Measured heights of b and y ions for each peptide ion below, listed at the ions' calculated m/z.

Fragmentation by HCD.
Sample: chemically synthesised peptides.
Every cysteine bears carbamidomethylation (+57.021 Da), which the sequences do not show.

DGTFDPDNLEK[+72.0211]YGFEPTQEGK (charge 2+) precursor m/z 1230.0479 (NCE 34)
147.113 109 y1
204.134 123 y2
274.103 181 b3
333.177 110 y3
461.235 108 y4
536.199 43 b5
562.283 41 y5
633.251 35 b6
659.336 999 y6
788.378 134 y7
935.447 72 y8
992.468 378 y9
1155.532 296 y10
1355.648 164 y11
1484.690 60 y12
1597.774 55 y13

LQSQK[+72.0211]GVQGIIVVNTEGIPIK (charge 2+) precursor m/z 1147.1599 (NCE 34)
147.113 283 y1
242.150 486 b2
260.197 122 y2
329.182 262 b3
357.250 999 y3
457.241 98 b4
657.357 130 b5
871.488 170 y8
970.557 167 y9
1069.625 165 y10
1182.709 154 y11
1352.815 213 y13
1480.873 163 y14
1636.963 108 y16

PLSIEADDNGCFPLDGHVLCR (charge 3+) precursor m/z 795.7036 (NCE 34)
175.119 360 y1
211.144 325 b2
298.176 311 b3
335.150 96 y2
342.684 19 y5++
371.195 17 y6++
411.260 37 b4
428.708 53 y7++
448.234 196 y3
533.777 212 y9++
540.303 69 b5
547.302 188 y4
607.311 55 y10++
611.340 56 b6
684.361 74 y5
687.326 22 y11++
726.367 55 b7
741.382 559 y6
772.858 36 y13++
841.394 41 b8
856.409 272 y7
969.493 141 y8
1012.458 39 b10
1066.546 999 y9
1213.615 182 y10
1373.645 43 y11
1430.667 71 y12
1544.710 28 y13
1774.764 23 y15

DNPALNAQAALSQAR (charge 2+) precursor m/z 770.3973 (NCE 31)
175.119 973 y1
230.077 466 b2
246.156 65 y2
327.130 870 b3
374.215 107 y3
398.167 999 b4
458.254 45 y9++
461.247 549 y4
511.251 172 b5
574.331 211 y5
607.336 226 y12++
645.368 418 y6
696.331 83 b7
716.405 407 y7
844.464 359 y8
915.501 477 y9
1029.544 707 y10
1142.628 183 y11

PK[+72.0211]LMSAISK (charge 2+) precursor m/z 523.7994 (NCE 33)
147.113 482 y1
234.145 999 y2
298.176 828 b2
347.229 176 y3
350.689 51 b6++
411.260 582 b3
418.266 74 y4
450.747 30 b8++
475.273 39 y8++
505.298 169 y5
542.301 216 b4
629.333 145 b5
636.339 388 y6
700.370 479 b6
749.423 686 y7
813.454 83 b7
949.539 441 y8

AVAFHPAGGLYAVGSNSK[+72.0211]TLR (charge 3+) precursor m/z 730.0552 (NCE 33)
171.113 75 b2
175.119 122 y1
242.150 41 b3
288.203 60 y2
389.251 83 y3
395.725 13 y6++
461.251 16 b10++
517.285 20 y9++
526.277 145 b5
542.782 37 b11++
578.301 17 b12++
589.367 66 y4
676.399 122 y5
694.367 23 b7
751.389 46 b8
790.442 155 y6
808.410 100 b9
877.474 205 y7
921.494 454 b10
934.495 999 y8
1033.564 212 y9
1084.557 253 b11
1104.601 96 y10
1155.595 326 b12
1254.663 45 b13
1267.664 23 y11

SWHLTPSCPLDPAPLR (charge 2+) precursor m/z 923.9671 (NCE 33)
175.119 188 y1
385.256 33 y3
411.178 465 b3
524.262 160 b4
553.346 999 y5
625.309 126 b5
787.411 43 y14++
878.509 46 y8
1125.572 35 y10
1222.625 386 y11
1323.673 188 y12
1436.757 105 y13

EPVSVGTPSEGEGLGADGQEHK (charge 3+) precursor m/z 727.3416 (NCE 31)
147.113 206 y1
207.111 17 y3++
227.103 89 b2
284.172 305 y2
299.651 21 y5++
326.171 16 b3
357.164 114 y6++
392.683 55 y7++
413.203 146 b4
421.194 142 y8++
477.736 67 y9++
512.271 43 b5
541.273 57 y4
569.293 48 b6
598.294 202 y5
599.278 217 y12++
663.800 25 y13++
707.316 37 y14++
713.321 381 y6
755.842 999 y15++
784.358 172 y7
806.366 25 y16++
834.877 324 y17++
841.380 717 y8
854.425 114 b9
884.411 130 y18++
927.927 90 y19++
954.464 69 y9
977.461 41 y20++
983.468 61 b10
1011.485 340 y10
1040.490 21 b11
1140.528 89 y11
1197.549 202 y12
1226.554 39 b13
1413.624 47 y14
1510.677 105 y15

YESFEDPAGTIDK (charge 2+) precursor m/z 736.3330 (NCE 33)
147.113 118 y1
262.140 81 y2
293.113 499 b2
351.195 16 y7++
375.224 70 y3
380.145 140 b3
476.271 67 y4
533.293 148 y5
604.330 53 y6
701.383 999 y7
816.410 240 y8
945.452 237 y9
1092.521 164 y10
1179.553 481 y11
1308.595 53 y12

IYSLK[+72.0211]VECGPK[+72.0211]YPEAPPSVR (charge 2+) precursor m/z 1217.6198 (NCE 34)
175.119 174 y1
274.187 74 y2
277.155 137 b2
364.187 214 b3
458.272 85 y4
477.271 33 b4
555.325 942 y5
626.362 385 y6
677.387 73 b5
755.405 23 y7
776.455 33 b6
852.457 999 y8
1015.521 225 y9
1215.637 40 y10
1312.690 324 y11
1369.711 401 y12

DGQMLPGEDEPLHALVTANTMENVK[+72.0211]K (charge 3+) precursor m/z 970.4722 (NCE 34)
147.113 66 y1
173.056 102 b2
301.114 999 b3
347.229 274 y2
432.155 273 b4
446.297 56 y3
545.239 49 b5
560.340 104 y4
689.383 40 y5
802.375 86 b15++
820.423 62 y6
1207.599 118 y10
1306.667 81 y11